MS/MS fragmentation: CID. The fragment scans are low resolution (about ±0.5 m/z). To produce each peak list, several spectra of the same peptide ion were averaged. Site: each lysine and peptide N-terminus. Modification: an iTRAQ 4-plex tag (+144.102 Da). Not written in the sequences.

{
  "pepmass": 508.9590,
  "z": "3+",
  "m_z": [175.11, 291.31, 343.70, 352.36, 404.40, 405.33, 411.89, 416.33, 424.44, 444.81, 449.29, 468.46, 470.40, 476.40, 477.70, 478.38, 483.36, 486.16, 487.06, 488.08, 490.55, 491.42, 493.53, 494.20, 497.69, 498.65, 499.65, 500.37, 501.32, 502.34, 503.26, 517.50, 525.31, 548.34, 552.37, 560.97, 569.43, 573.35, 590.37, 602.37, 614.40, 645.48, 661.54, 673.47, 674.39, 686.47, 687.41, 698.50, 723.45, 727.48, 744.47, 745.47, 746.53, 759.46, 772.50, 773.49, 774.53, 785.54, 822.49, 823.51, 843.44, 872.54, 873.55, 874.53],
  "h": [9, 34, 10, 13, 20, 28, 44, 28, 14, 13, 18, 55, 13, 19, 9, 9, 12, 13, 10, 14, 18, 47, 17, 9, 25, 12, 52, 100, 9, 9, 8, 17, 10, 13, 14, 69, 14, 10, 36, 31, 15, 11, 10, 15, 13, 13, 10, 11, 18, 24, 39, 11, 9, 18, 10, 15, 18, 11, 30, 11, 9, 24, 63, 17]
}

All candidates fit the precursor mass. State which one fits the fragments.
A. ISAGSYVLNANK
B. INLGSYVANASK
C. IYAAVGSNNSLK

The answer is A. b and y ions matched to peaks: 9 for A, 2 for B and 5 for C.

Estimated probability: 99%
Peak assignments:
- y1, 291.31
- y2, 405.33
- b7(2+), 411.89
- b3, 416.33
- b8(2+), 468.46
- y3, 476.40
- y7(2+), 483.36
- b9(2+), 525.31
- b10(2+), 560.97
- y4-17, 573.35
- y4, 590.37
- y5-17, 686.47
- b6, 723.45
- b7, 822.49
- b7 M+1, 823.51